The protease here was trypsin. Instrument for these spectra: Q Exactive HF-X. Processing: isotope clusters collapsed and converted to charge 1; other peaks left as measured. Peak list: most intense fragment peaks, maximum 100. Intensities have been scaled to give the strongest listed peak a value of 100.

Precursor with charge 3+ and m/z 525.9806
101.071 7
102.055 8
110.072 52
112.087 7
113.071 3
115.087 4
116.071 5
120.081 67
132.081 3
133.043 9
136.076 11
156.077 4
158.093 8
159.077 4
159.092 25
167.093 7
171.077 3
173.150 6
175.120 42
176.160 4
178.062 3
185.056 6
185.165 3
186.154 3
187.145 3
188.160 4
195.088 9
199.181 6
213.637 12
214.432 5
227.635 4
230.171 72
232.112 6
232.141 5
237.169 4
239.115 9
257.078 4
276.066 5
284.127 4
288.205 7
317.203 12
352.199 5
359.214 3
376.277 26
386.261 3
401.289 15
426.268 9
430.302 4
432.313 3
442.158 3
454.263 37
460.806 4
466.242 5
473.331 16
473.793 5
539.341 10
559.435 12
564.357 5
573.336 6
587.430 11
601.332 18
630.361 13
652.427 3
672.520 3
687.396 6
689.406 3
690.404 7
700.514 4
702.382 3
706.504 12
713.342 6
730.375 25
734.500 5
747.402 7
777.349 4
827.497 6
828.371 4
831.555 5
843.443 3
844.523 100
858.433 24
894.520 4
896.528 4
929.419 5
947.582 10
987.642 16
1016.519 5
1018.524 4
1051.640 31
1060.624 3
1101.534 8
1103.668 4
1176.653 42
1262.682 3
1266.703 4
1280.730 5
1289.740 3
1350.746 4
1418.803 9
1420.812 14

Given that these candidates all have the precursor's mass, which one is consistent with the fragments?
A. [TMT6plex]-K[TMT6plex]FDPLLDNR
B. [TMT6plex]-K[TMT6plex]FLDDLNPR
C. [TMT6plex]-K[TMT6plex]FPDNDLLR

The answer is [TMT6plex]-K[TMT6plex]FPDNDLLR, option C. The b and y ions that match come to 5 for A, 3 for B and 9 for C.

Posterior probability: 0.99
Identified fragments:
| m/z | ion |
|---|---|
| 175.120 | y1 |
| 288.205 | y2 |
| 401.289 | y3 |
| 630.361 | y5 |
| 587.430 | b1 |
| 734.500 | b2 |
| 831.555 | b3 |
| 473.793 | b4(2+) |
| 1060.624 | b5 |
| 158.093 | y1-17 |
| 559.435 | a1 |
| 706.504 | a2 |
| 112.087 | imm R-17 |
| 120.081 | imm F |
| 230.171 | intact tag |